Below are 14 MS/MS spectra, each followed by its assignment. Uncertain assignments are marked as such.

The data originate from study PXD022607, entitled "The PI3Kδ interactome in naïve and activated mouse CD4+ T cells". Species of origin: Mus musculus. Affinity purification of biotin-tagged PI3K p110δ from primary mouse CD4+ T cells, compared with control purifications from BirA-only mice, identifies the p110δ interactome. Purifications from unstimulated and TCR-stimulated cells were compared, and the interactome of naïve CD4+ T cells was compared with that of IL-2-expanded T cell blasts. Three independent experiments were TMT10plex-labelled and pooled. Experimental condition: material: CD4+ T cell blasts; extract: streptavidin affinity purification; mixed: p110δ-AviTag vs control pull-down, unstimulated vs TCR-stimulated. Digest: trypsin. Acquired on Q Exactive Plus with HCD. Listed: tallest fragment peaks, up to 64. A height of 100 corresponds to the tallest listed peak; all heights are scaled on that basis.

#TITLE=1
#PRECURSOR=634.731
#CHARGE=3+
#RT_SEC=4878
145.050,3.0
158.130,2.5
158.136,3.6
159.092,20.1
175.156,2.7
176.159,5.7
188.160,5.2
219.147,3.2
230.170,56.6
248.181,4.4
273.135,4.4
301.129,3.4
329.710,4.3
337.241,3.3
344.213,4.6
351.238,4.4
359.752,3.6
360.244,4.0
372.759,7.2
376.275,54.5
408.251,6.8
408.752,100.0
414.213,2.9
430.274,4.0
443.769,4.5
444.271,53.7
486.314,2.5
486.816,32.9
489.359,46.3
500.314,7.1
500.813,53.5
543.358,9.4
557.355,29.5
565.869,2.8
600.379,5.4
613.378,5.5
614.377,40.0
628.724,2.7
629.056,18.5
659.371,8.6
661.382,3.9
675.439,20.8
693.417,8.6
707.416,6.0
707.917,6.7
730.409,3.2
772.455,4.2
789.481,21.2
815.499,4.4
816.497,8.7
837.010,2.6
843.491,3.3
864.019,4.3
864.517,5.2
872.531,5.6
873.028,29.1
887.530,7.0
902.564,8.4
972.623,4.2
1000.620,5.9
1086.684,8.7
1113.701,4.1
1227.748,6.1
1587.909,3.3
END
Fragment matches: 376.275: y1+; 489.359: y2+; 675.439: y3+; 789.481: y4+; 902.564: y5+; 1086.684: y7+; 344.213: b1+; 351.238: b2++; 816.497: b3+; 408.752: b3++; 887.530: b4+; 444.271: b4++; 1000.620: b5+; 500.813: b5++; 1113.701: b6+; 557.355: b6++; 1227.748: b7+; 614.377: b7++; 707.416: b8++; 329.710: y3-NH3++; 772.455: y4-NH3+; 972.623: a5+; 628.724: p-H2O+++; 629.056: p-NH3+++; 273.135: internal NW-CO; 301.129: internal NW; 414.213: internal LNW; 159.092: Imm-W; 230.170: cleaved tag; 707.917: b8++ isotope
First choice: (tmt)-NK(tmt)DALLNWLK(tmt) (0.99)
Explained intensity: 74%; Measured neutral mass: 1901.171 Da; Peptide ends: one end was not made by the enzyme

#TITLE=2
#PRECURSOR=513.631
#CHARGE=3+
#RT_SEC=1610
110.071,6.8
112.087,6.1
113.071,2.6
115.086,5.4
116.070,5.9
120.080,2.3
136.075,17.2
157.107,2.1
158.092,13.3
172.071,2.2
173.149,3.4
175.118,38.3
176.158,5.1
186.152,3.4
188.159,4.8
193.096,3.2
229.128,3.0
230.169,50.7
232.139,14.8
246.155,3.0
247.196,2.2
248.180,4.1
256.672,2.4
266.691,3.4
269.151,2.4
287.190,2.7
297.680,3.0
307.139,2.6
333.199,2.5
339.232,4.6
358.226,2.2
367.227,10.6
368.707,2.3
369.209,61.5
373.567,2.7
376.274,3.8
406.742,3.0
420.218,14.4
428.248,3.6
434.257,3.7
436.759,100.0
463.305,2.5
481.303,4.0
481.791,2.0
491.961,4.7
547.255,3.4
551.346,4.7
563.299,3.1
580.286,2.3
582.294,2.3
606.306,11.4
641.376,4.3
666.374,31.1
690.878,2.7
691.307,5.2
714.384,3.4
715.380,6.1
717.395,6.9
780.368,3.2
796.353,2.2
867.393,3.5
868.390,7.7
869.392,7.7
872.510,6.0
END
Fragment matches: 175.118: y1+; 232.139: y2+; 872.510: y6+; 436.759: y6++; 367.227: b1+; 551.346: b3+; 666.374: b4+; 157.107: y1-H2O+; 158.092: y1-NH3+; 428.248: y6-NH3++; 339.232: a1+; 641.376: internal PGK(tmt)E; 110.071: Imm-H; 112.087: Imm-R-NH3; 230.169: cleaved tag
First choice: (tmt)-HALDPGK(tmt)EGR isolated at M+1 (0.95)
Explained intensity: 53%; Measured neutral mass: 1537.871 Da (M+1 peak)

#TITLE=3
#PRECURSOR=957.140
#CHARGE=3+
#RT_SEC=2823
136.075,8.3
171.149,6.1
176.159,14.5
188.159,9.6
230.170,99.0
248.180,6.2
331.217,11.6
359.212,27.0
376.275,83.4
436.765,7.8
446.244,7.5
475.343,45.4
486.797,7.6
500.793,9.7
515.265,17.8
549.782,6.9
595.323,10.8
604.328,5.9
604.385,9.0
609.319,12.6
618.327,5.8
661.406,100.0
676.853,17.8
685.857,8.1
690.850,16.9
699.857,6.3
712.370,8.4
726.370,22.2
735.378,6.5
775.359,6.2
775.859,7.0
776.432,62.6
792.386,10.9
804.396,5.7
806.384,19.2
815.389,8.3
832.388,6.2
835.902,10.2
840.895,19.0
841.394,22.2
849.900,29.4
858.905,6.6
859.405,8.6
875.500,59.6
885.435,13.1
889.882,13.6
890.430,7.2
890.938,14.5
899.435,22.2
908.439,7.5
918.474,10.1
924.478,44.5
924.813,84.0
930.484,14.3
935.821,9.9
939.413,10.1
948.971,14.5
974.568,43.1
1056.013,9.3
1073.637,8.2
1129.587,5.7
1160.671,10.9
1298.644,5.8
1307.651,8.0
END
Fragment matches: 376.275: y1+; 475.343: y2+; 604.385: y3+; 661.406: y4+; 776.432: y5+; 875.500: y6+; 974.568: y7+; 1073.637: y8+; 1160.671: y9+; 359.212: b1+; 446.244: b2+; 549.782: b5++; 775.359: b9++; 515.265: b3-H3PO4+; 436.765: b4-H3PO4++; 500.793: b5-H3PO4++; 609.319: b7-H3PO4++; 690.850: b8-H3PO4++; 726.370: b9-H3PO4++; 806.384: b10-H3PO4++; 849.900: b11-H3PO4++; 889.882: b11-H2O++; 899.435: b12-H3PO4++; 939.413: b12-H2O++; 948.971: b13-H3PO4++; 1056.013: b15-H3PO4++; 331.217: a1+; 924.478: p-H3PO4+++; 136.075: Imm-Y; 230.170: cleaved tag; 775.859: b9++ isotope; 924.813: p-H3PO4+++ isotope
First choice: (tmt)-ESS(ph)K(tmt)QGC(cam)YAC(cam)SVVVDGEVK(tmt) (0.95)
Explained intensity: 75%; Measured neutral mass: 2868.398 Da

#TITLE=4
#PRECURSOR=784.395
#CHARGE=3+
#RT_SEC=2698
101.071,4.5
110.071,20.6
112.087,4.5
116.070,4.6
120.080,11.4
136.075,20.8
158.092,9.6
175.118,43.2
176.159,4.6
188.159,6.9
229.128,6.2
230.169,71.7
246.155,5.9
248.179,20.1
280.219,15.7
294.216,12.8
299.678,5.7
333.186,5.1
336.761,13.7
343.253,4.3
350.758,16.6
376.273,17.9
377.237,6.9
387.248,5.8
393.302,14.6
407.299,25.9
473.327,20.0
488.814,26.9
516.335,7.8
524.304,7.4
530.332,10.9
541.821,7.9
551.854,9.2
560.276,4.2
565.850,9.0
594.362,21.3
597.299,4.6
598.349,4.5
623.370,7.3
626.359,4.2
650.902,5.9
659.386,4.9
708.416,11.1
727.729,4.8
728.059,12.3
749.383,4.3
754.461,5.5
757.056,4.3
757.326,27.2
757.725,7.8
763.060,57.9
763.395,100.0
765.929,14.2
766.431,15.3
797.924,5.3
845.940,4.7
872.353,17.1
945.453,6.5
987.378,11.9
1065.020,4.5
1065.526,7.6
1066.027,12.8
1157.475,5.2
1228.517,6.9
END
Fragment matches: 175.118: y1+; 246.155: y2+; 333.186: y3+; 597.299: y5+; 757.326: y6+; 872.353: y7+; 987.378: y8+; 1157.475: y10+; 1228.517: y11+; 294.216: b1++; 350.758: b2++; 407.299: b3++; 488.814: b4++; 626.359: b7++; 797.924: b10++; 158.092: y1-NH3+; 229.128: y2-NH3+; 763.060: p-CH4SO+++; 112.087: Imm-R-NH3; 136.075: Imm-Y; 230.169: cleaved tag; 763.395: p-CH4SO+++ isotope
First choice: (tmt)-K(tmt)LLM(diox)M(ox)AGIDDC(cam)YTSAR (0.90)
Explained intensity: 55%; Measured neutral mass: 2350.163 Da

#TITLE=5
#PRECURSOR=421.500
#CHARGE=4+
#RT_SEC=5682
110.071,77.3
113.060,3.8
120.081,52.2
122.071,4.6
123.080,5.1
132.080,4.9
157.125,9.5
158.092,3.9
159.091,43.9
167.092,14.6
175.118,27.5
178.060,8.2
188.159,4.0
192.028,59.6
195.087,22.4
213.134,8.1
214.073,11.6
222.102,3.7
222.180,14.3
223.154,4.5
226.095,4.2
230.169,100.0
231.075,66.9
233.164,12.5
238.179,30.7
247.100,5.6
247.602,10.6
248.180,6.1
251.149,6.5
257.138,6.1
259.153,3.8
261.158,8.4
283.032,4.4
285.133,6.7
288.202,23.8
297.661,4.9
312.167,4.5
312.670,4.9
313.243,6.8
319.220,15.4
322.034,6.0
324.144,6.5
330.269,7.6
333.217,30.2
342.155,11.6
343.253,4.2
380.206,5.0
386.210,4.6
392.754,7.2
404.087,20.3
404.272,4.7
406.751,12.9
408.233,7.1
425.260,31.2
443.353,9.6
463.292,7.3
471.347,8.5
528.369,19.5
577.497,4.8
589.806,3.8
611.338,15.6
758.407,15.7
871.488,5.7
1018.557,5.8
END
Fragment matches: 175.118: y1+; 288.202: y2+; 425.260: y3+; 213.134: y3++; 611.338: y4+; 758.407: y5+; 871.488: y6+; 1018.557: y7+; 471.347: b2+; 528.369: b3+; 333.217: b4++; 406.751: b5++; 463.292: b6++; 158.092: y1-NH3+; 408.233: y3-NH3+; 297.661: y4-NH3++; 330.269: a1+; 443.353: a2+; 167.092: internal GH-CO; 195.087: internal GH; 223.154: internal HL-CO; 233.164: internal FL-CO; 251.149: internal HL; 257.138: internal HF-CO; 261.158: internal FL; 285.133: internal HF; 324.144: internal WH; 342.155: internal GHF; 110.071: Imm-H; 120.081: Imm-F; 159.091: Imm-W; 230.169: cleaved tag
First choice: K(tmt)IGHFLFWHLR (0.85); or (tmt)-KIGHFLFWHLR (0.10)
Explained intensity: 64%; Measured neutral mass: 1681.971 Da

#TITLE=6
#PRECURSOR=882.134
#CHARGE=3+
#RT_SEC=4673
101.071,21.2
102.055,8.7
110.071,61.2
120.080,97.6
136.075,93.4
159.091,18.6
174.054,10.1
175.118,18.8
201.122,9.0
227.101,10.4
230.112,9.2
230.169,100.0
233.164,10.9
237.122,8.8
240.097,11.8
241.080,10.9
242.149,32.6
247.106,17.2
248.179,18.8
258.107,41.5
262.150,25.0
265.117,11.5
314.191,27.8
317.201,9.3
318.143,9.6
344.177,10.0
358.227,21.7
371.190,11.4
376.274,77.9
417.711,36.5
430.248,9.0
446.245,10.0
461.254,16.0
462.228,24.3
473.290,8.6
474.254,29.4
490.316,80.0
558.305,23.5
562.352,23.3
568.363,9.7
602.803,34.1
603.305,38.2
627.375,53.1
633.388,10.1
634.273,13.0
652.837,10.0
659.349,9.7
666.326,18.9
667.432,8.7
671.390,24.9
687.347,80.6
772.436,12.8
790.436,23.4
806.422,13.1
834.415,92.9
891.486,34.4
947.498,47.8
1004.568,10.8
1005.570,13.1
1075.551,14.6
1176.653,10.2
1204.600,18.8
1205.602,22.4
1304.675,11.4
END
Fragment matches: 376.274: y1+; 490.316: y2+; 627.375: y3+; 314.191: y3++; 790.436: y4+; 891.486: y5+; 446.245: y5++; 1004.568: y6+; 1176.653: y8+; 317.201: b1+; 461.254: b3+; 558.305: b4+; 687.347: b5+; 834.415: b6+; 947.498: b7+; 1075.551: b8+; 1204.600: b9+; 473.290: y2-NH3+; 659.349: a5+; 806.422: a6+; 227.101: internal PE; 230.112: internal QE-CO; 237.122: internal YT-CO; 240.097: internal QE-H2O; 242.149: internal LQ; 247.106: internal YT-H2O; 258.107: internal QE; 265.117: internal YT; 371.190: internal LQE; 101.071: Imm-Q; 102.055: Imm-E; 110.071: Imm-H; 120.080: Imm-F; 136.075: Imm-Y; 230.169: cleaved tag; 1005.570: y6+ isotope; 1205.602: b9+ isotope
First choice: (tmt)-SSGPEFLQEVYTAITYHNK(tmt) isolated at M+2 (0.99)
Explained intensity: 72%; Measured neutral mass: 2643.380 Da (M+2 peak)

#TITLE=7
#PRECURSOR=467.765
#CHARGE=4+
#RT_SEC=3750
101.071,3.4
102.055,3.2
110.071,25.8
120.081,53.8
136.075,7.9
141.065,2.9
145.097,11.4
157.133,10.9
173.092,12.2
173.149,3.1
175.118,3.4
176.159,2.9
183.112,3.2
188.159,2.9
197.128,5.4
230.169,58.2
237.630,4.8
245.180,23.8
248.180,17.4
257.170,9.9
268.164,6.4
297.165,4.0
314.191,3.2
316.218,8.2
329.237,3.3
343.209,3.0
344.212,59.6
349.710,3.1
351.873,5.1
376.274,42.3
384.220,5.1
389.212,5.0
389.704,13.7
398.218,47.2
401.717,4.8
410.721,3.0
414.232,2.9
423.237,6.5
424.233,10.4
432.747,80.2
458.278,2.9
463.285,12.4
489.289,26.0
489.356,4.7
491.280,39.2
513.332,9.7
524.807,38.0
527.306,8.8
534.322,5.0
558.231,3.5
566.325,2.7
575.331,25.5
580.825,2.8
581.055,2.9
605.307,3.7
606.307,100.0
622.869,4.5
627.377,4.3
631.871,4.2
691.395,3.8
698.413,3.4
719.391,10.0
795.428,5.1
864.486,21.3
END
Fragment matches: -
First choice: no confident match
Measured neutral mass: 1867.031 Da

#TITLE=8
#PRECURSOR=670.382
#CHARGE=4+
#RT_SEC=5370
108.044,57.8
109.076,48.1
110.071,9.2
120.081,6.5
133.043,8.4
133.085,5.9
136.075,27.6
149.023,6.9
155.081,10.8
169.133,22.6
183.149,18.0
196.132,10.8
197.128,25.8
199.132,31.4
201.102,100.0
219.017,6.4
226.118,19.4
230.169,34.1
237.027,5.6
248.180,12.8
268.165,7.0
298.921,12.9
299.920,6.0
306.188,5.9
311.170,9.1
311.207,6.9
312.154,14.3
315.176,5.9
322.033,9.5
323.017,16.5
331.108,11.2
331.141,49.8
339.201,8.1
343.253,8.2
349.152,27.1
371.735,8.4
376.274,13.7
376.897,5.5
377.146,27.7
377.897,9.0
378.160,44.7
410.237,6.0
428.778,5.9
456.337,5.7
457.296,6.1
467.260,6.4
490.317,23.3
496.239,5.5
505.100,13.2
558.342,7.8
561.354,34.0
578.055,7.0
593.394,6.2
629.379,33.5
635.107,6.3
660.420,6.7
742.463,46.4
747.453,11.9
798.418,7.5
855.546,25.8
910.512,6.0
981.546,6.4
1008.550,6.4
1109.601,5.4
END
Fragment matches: 376.274: y1+; 490.317: y2+; 561.354: y3+; 660.420: y4+; 747.453: y5+; 910.512: y6+; 981.546: y7+; 1109.601: y8+; 457.296: b2+; 558.342: b3+; 629.379: b4+; 742.463: b5+; 855.546: b6+; 226.118: internal PGA; 339.201: internal PGAL; 467.260: internal PGALQ; 133.043: Imm-C(cam); 136.075: Imm-Y; 230.169: cleaved tag
First choice: (tmt)-NLTALLLTC(cam)PGALQAYSVANK(tmt) isolated at M+2 (0.98)
Explained intensity: 31%; Measured neutral mass: 2677.499 Da (M+2 peak)

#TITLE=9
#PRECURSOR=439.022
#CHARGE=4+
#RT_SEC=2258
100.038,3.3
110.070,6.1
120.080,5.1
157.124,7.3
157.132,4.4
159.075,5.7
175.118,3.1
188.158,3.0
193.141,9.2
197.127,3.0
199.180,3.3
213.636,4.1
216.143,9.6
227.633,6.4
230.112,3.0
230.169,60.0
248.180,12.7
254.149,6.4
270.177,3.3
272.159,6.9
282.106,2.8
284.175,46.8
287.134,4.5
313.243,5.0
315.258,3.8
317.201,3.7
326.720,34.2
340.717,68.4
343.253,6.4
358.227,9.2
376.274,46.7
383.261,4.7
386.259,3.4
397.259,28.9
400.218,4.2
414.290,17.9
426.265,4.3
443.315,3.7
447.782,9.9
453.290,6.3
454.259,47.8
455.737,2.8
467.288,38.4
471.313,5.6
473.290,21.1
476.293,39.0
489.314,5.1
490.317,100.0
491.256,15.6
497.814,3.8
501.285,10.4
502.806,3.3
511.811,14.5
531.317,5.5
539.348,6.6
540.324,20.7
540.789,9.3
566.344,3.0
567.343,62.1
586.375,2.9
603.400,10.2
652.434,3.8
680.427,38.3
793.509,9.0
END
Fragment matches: 376.274: y1+; 490.317: y2+; 603.400: y3+; 317.201: b1+; 454.259: b2+; 227.633: b2++; 567.343: b3+; 284.175: b3++; 680.427: b4+; 340.717: b4++; 793.509: b5+; 397.259: b5++; 447.782: b6++; 476.293: b7++; 511.811: b8++; 540.324: b9++; 473.290: y2-NH3+; 586.375: y3-NH3+; 467.288: b7-H2O++; 502.806: b8-H2O++; 531.317: b9-H2O++; 426.265: a2+; 539.348: a3+; 652.434: a4+; 159.075: internal TG; 230.112: internal TGA; 254.149: internal LTG-H2O; 272.159: internal LTG; 287.134: internal TGAG; 110.070: Imm-H; 230.169: cleaved tag
First choice: (tmt)-SHIILTGAGALNK(tmt) (0.50); or (tmt)-SHLILTGAGALNK(tmt) (0.50)
Measured neutral mass: 1752.059 Da

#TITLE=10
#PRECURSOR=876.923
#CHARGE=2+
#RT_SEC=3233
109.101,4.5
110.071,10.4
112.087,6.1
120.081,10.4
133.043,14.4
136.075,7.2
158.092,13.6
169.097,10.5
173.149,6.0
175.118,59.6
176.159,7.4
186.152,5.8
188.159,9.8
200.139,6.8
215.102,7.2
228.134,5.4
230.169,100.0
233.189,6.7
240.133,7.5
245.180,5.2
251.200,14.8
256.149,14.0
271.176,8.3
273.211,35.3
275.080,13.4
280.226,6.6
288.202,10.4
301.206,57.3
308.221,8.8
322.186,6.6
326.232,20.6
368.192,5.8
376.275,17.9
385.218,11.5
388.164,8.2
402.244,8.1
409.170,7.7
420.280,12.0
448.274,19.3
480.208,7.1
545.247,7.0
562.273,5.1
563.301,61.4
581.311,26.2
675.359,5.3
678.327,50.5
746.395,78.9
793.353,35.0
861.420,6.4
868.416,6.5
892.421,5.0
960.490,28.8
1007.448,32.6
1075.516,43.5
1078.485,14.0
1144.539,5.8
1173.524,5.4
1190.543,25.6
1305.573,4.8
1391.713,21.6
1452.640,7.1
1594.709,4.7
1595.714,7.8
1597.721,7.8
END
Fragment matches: 175.118: y1+; 288.202: y2+; 402.244: y3+; 562.273: y4+; 675.359: y5+; 746.395: y6+; 861.420: y7+; 960.490: y8+; 1075.516: y9+; 1190.543: y10+; 1305.573: y11+; 1452.640: y12+; 301.206: b1+; 448.274: b2+; 563.301: b3+; 678.327: b4+; 793.353: b5+; 892.421: b6+; 1007.448: b7+; 1078.485: b8+; 158.092: y1-NH3+; 271.176: y2-NH3+; 385.218: y3-NH3+; 545.247: y4-NH3+; 1173.524: y10-NH3+; 273.211: a1+; 420.280: a2+; 868.416: p-NH3++; 200.139: internal NL-CO; 215.102: internal DV; 228.134: internal NL; 275.080: internal C(cam)N; 388.164: internal LC(cam)N; 112.087: Imm-R-NH3; 120.081: Imm-F; 133.043: Imm-C(cam); 230.169: cleaved tag
First choice: (tmt)-AFDN(deam)DVDALC(cam)NLR (0.99)
Explained intensity: 76%; Measured neutral mass: 1751.831 Da

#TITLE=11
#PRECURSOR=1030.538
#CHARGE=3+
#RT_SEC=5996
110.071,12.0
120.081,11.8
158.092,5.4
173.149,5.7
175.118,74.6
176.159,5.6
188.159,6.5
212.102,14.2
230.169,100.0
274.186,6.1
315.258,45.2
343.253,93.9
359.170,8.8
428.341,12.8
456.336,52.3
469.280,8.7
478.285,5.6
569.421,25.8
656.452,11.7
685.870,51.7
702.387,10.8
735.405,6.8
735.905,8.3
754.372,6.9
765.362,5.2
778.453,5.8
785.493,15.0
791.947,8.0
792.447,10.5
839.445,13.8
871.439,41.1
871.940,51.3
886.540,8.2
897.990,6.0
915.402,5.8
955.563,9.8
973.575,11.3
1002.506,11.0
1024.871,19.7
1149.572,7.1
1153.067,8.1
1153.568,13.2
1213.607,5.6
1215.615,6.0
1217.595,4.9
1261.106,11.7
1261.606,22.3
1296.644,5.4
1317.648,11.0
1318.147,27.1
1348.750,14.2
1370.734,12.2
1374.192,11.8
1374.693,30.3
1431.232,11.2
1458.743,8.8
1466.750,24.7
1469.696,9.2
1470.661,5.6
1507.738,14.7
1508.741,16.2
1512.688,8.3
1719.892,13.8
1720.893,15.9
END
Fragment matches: 175.118: y1+; 274.186: y2+; 702.387: y6+; 839.445: y7+; 1002.506: y8+; 1149.572: y9+; 1296.644: y10+; 1507.738: y12+; 754.372: y12++; 1719.892: y14+; 1153.067: y19++; 1217.595: y20++; 1261.106: y21++; 1317.648: y22++; 1374.192: y23++; 343.253: b1+; 456.336: b2+; 569.421: b3+; 656.452: b4+; 785.493: b5+; 886.540: b6+; 973.575: b7+; 1370.734: b10+; 158.092: y1-NH3+; 955.563: b7-H2O+; 315.258: a1+; 428.341: a2+; 1024.871: p-NH3+++; 212.102: internal PN; 359.170: internal PNF; 110.071: Imm-H; 120.081: Imm-F; 230.169: cleaved tag; 1153.568: y19++ isotope; 1261.606: y21++ isotope; 1318.147: y22++ isotope; 1374.693: y23++ isotope; 1508.741: y12+ isotope; 1720.893: y14+ isotope
First choice: (tmt)-LILSETSIFDVLPNFFYHSNQVVR plus a sodium ion in place of a proton (+21.982 Da), site not determined (0.90)
Measured neutral mass: 3088.592 Da

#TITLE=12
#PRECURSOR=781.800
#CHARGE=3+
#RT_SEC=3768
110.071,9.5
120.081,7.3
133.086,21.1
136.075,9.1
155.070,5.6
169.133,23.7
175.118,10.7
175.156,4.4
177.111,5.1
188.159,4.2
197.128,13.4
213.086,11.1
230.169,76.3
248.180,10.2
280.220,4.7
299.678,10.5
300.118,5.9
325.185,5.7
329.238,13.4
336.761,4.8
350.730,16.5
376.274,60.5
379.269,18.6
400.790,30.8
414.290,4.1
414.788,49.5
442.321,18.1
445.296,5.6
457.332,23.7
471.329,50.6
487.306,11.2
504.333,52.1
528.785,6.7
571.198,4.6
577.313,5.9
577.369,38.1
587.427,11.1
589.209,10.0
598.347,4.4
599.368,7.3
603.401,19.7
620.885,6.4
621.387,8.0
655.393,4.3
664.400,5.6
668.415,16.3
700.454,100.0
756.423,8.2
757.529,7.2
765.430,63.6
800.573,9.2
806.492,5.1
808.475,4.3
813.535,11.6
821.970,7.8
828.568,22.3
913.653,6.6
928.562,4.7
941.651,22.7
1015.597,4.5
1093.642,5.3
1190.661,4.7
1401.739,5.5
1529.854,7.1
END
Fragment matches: 376.274: y1+; 504.333: y2+; 603.401: y3+; 700.454: y4+; 350.730: y4++; 813.535: y5+; 928.562: y6+; 1015.597: y7+; 1401.739: y11+; 587.427: b1+; 757.529: b3+; 379.269: b3++; 828.568: b4+; 414.788: b4++; 941.651: b5+; 471.329: b5++; 577.369: b7++; 620.885: b8++; 664.400: b9++; 1529.854: b11+; 765.430: b11++; 821.970: b12++; 487.306: y2-NH3+; 655.393: b9-H2O++; 756.423: b11-H2O++; 800.573: a4+; 913.653: a5+; 169.133: internal PV-CO; 197.128: internal PV; 213.086: internal PD; 300.118: internal PDS; 325.185: internal PVQ; 589.209: internal PDSSSD; 230.169: cleaved tag; 621.387: b8++ isotope
First choice: (tmt)-K(tmt)LGALPDSSSDLPVQK(tmt) isolated at M+1 (0.99)
Explained intensity: 74%; Measured neutral mass: 2342.378 Da (M+1 peak)

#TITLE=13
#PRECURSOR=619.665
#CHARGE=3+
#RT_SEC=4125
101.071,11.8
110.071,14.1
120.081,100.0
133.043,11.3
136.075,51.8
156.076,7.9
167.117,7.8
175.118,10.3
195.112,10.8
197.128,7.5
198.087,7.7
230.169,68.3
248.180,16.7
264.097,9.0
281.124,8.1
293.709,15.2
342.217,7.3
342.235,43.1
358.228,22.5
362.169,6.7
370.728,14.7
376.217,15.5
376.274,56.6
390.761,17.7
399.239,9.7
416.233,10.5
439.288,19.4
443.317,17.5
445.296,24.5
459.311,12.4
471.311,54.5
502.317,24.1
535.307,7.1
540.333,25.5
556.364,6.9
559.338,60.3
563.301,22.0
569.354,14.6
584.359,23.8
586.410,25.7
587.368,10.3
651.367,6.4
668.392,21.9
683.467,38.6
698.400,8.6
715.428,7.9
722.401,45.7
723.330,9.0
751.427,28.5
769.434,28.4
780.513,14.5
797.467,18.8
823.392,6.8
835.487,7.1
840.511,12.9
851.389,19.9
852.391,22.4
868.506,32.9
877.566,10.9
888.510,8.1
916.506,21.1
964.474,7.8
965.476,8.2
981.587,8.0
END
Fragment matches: 376.274: y1+; 651.367: y3+; 416.233: b2+; 563.301: b3+; 723.330: b4+; 851.389: b5+; 964.474: b6+; 459.311: y2-CH4SO+; 587.368: y3-CH4SO+; 715.428: y4-CH4SO+; 535.307: a3+; 823.392: a5+; 101.071: Imm-Q; 120.081: Imm-F; 133.043: Imm-C(cam); 230.169: cleaved tag; 852.391: b5+ isotope; 965.476: b6+ isotope
First choice: (tmt)-EGFC(cam)QLLQQM(ox)K(tmt) isolated at M+1 (0.80)
Measured neutral mass: 1855.973 Da (M+1 peak)

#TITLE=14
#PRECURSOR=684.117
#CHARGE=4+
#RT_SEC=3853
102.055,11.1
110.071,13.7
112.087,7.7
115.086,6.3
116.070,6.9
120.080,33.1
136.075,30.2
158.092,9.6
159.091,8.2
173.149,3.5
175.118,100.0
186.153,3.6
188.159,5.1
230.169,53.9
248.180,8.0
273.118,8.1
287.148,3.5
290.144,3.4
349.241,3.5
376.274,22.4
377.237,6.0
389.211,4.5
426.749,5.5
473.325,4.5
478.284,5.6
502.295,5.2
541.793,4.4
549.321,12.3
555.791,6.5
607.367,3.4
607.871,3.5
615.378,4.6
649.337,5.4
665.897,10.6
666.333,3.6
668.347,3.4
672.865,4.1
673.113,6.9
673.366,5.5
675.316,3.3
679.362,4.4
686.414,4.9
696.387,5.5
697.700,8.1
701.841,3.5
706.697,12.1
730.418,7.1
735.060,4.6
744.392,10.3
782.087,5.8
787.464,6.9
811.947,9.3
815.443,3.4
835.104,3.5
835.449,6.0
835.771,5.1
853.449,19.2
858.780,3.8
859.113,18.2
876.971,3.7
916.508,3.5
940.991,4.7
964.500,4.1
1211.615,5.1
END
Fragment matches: 175.118: y1+; 290.144: y2+; 389.211: y3+; 502.295: y4+; 615.378: y5+; 686.414: y6+; 787.464: y7+; 916.508: y8+; 665.897: y10++; 730.418: y11++; 811.947: y12++; 940.991: y14++; 377.237: b1+; 478.284: b2+; 549.321: b3+; 696.387: b4+; 426.749: b5++; 555.791: b7++; 701.841: b9++; 649.337: b12+++; 706.697: b14+++; 744.392: b15+++; 782.087: b16+++; 853.449: b18+++; 158.092: y1-NH3+; 273.118: y2-NH3+; 964.500: b6-NH3+; 349.241: a1+; 679.362: p-H2O++++; 673.366: internal EGK(tmt)E; 102.055: Imm-E; 112.087: Imm-R-NH3; 120.080: Imm-F; 136.075: Imm-Y; 230.169: cleaved tag
First choice: (tmt)-FTAFREEYEGK(tmt)ETALLVDR isolated at M+1 (0.99)
Explained intensity: 71%; Measured neutral mass: 2732.439 Da (M+1 peak)